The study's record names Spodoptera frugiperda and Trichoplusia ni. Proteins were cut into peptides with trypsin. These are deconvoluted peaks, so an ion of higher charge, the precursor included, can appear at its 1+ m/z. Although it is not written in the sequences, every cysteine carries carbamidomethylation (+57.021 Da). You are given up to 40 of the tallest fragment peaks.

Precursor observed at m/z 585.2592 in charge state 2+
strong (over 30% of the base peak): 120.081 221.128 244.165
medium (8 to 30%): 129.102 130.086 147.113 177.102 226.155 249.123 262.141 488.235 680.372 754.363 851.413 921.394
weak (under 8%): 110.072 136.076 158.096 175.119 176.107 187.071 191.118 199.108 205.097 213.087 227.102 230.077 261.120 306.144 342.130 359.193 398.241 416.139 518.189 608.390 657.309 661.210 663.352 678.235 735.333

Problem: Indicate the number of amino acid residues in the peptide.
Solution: Its length is 10 residues.

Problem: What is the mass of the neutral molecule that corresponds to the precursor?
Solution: Mass (neutral) 1168.504 Da, computed as (m/z − 1.00728) × 2.

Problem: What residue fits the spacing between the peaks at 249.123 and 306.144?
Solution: Between the peaks lies a gap of 57.021, matching glycine (G), for which the residue mass is 57.021.

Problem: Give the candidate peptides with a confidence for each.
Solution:
1. TFGEDNFDPK | 0.99

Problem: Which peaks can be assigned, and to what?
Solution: 147.113 -> y1 +K, 244.165 -> y2 +P, 359.193 -> y3 +D, 735.333 -> y6 +DNF, 921.394 -> y8 +GE, 249.123 -> b2 +TF, 306.144 -> b3 +G, 129.102 -> y1-18, 130.086 -> y1-17, 226.155 -> y2-18, 221.128 -> a2, 177.102 -> FG-28 internal, 187.071 -> GE internal, 205.097 -> FG internal, 213.087 -> DP internal, 230.077 -> DN internal, 416.139 -> GEDN internal, 120.081 -> imm F

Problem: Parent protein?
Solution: Conserved oligomeric Golgi complex subunit 7 (LOC118278669, A0A9R0F2I9, Spodoptera frugiperda), residues 5 to 14; it is shared, with other genes numbering 1.

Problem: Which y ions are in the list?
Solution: y1, y2, y3, y6 and y8.

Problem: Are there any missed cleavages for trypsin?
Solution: None were missed.